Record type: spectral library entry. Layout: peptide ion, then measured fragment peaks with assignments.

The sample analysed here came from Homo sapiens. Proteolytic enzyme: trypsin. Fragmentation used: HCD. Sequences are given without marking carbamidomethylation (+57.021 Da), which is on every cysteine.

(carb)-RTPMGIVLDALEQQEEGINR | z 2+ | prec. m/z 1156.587
175.119; 12% y1
200.114; 4% b1
272.136; 5% y2-NH3
273.168; 3% a2
286.123; 3% int PMG
301.162; 5% b2
370.155; 1%
371.172; 6%
399.206; 3% int PMGI
408.161; 2%
442.243; 3% y4-NH3
459.267; 17% y4
462.219; 2%
470.240; 7%
495.202; 2%
500.253; 2%
552.223; 5%
569.251; 3% b5-NH3
575.305; 2%
583.327; 2%
588.311; 10% y5
605.836; 1% b11++
634.337; 2%
650.362; 3%
688.389; 2%
699.361; 2% b6
717.353; 2% y6
798.431; 2% b7
845.415; 2% y7
911.519; 2% b8
966.512; 2%
973.469; 7% y8
983.532; 7%
1006.509; 2% y18++
1009.514; 15% b9-NH3
1026.540; 17% b9
1097.590; 2% b10
1102.516; 3% y9
1113.079; 3%
1118.058; 2%
1126.066; 9%
1126.565; 17%
1134.576; 4%
1135.082; 54%
1139.067; 4%
1148.073; 100% parent-NH3++
1215.596; 4% y10
1269.603; 2% y11-NH3
1286.633; 31% y11
1322.683; 2% b12-NH3
1339.715; 4% b12
1401.661; 7% y12
1451.753; 2%
1514.750; 8% y13
1613.810; 7% y14
1660.169; 2%
1707.841; 3% b15-NH3
1724.869; 2% b15
1783.926; 3% y16
1784.907; 4%
1809.859; 1%
1810.909; 3%
1818.889; 2%
1837.884; 4%
ID confidence: high

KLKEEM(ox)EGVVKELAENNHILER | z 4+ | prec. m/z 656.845
110.072; 15% Imm-H
129.102; 100%
175.119; 22% y1
201.124; 18%
229.118; 11%
242.187; 16% b2
303.214; 13%
334.198; 10% y5++
343.161; 23%
417.247; 25% y3
428.250; 14%
448.240; 10% y7++
456.242; 16%
503.293; 10%
516.777; 10%
522.283; 15% y13+++
530.333; 22% y4
530.772; 13% b9++
542.311; 10%
543.319; 26%
569.334; 9%
574.315; 12% y15+++
592.284; 13%
596.554; 11% y20++++
598.330; 9%
604.823; 12% y10++
607.845; 14%
624.821; 11% y21++++
625.075; 11% y21++++ isotope
632.340; 24%
636.590; 25%
636.841; 22%
639.294; 11%
640.850; 95% parent-CH4SO++++
641.100; 99% parent-CH4SO++++ isotope
647.325; 11%
647.830; 15%
648.342; 18%
648.584; 9%
652.343; 20% parent-H2O++++
652.593; 86% parent-NH3++++
652.843; 95% parent-NH3++++ isotope
660.842; 9%
669.343; 24% y11++
674.878; 9%
689.692; 11%
699.026; 12% b18+++
709.365; 11% y18+++
733.396; 25% y12++
745.420; 43%
752.371; 12% y19+++
757.370; 10%
774.073; 12%
782.920; 15% y13++
795.068; 37% y20+++
832.766; 19% y21+++
833.439; 12%
836.405; 11%
858.505; 39%
955.523; 18%
979.504; 11% b17++
981.584; 22%
1041.551; 9%
1085.629; 17%
ID confidence: high